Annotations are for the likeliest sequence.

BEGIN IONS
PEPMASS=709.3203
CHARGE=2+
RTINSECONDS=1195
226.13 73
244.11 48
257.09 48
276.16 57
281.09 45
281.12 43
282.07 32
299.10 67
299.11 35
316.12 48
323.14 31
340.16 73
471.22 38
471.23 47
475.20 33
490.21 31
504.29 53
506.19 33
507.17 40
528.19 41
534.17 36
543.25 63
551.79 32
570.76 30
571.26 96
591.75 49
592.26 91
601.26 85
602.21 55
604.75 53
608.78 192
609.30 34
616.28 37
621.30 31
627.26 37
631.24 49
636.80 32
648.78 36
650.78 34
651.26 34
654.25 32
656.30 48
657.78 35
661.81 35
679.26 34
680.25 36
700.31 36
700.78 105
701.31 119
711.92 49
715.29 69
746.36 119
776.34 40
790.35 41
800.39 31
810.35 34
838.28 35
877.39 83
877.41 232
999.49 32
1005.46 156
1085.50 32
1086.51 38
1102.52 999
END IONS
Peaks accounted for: -
Suggested sequence: no peptide assigned

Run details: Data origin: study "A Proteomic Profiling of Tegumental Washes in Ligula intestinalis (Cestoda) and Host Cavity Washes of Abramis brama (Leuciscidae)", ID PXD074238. Sample conditions: extract: PBS wash with protease inhibitors. The protein sample was treated with trypsin for digestion. The data come from timsTOF Pro.